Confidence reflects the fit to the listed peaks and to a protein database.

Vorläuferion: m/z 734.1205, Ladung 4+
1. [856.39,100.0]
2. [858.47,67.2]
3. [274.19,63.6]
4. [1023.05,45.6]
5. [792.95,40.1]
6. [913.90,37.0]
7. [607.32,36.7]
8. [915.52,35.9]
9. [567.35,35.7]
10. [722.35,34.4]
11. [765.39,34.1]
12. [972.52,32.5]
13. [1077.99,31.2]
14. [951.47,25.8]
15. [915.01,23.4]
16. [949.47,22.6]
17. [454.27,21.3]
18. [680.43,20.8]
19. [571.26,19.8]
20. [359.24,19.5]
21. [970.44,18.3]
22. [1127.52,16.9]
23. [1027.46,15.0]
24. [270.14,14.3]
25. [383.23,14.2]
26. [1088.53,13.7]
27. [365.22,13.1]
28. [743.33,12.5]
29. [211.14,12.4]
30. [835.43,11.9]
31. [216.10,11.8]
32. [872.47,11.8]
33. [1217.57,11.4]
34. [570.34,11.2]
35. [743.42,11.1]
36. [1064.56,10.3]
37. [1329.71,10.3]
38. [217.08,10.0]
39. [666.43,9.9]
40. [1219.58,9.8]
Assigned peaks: 359.24 y3 +ALR, 765.39 y7, 951.47 y8 +W, 1088.53 y9 +H, 1217.57 y10 +E, 856.39 y14(2+), 571.26 y14(3+), 913.90 y15(2+) +D, 970.44 y16(2+) +I, 1027.46 y17(2+) +N, 1077.99 y18(2+) +T, 1127.52 y19(2+) +V, 1219.58 y21(2+) +AI, 211.14 b2 +LP, 383.23 b4 +AT, 567.35 b6 +IA, 680.43 b7 +I, 365.22 b4-H2O, 216.10 internal TN, 270.14 internal PAT, 454.27 internal PATIA
Ranking: {"LPATIAIVTNIDPEHMEHWGSFDALR": "near certain, 99%"}
Monoisotopic mass: 2932.4542 Da
Error: -0.4 ppm
Matched intensity: 50%
Species: Paracoccus denitrificans
Residues whose order the peaks leave open: L1-P2, A3-T4, P13-M16, G20-D23, A24-R26
Probable co-eluting peptide: GVTDLMVRPGLINLDFADVR (3+), giving 274.19 y2, 607.32 y5, 722.35 y6, 835.43 y7, 872.47 b8, 949.47 y8, 1329.71 y12

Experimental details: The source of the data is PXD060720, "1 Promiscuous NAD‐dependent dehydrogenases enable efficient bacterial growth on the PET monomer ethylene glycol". The analysed material came from Paracoccus denitrificans SD1. Sample details: material: cells. Peptides were produced with trypsin as the protease. The mass spectrometer used was Orbitrap Exploris 480, with HCD as the fragmentation method.